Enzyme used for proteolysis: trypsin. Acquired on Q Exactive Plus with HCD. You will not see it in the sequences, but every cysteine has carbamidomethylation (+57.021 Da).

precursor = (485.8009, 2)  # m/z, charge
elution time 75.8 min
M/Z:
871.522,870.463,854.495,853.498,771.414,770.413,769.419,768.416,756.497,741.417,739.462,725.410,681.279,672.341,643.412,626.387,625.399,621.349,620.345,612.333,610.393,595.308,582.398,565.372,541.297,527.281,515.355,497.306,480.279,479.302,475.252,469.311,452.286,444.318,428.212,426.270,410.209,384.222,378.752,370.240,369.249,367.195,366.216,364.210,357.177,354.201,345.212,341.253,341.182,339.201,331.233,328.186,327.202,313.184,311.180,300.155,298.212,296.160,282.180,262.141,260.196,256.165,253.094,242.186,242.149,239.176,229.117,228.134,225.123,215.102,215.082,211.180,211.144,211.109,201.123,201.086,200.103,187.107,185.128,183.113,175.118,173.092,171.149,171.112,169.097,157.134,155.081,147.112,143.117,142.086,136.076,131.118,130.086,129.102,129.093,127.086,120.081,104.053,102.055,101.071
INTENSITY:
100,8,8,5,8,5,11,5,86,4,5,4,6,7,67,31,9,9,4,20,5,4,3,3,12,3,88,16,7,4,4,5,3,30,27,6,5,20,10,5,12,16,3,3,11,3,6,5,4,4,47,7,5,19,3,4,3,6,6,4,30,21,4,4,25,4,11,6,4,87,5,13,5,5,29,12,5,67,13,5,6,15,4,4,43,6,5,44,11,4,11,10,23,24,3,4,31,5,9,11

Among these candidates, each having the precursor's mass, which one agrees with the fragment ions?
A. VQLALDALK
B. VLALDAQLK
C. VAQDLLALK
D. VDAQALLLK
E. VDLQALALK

E, which is VDLQALALK. Looking at matched b and y ions, we get 5 for A, 3 for B, 7 for C, 6 for D and 12 for E.

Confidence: near certain
Marked peaks: imm. Q = 101.071; y1-18 = 129.102; y1-17 = 130.086; y1 = 147.112; internal AL-28 = 157.134; internal AL = 185.128; a2 = 187.107; internal QA = 200.103; internal DL-28 = 201.123; b2 = 215.102; internal DL = 229.117; internal LQ = 242.149; y2-18 = 242.186; internal ALA = 256.165; y2 = 260.196; internal LAL = 298.212; internal LQA = 313.184; b3 = 328.186; y3 = 331.233; internal DLQ = 357.177; internal ALAL = 369.249; y7-17^2 = 370.240; y7^2 = 378.752; internal QALA = 384.222; internal LQAL = 426.270; internal DLQA = 428.212; y4 = 444.318; y5 = 515.355; b5 = 527.281; y6-17 = 626.387; y6 = 643.412; y7 = 756.497; y8-17 = 854.495; y8 = 871.522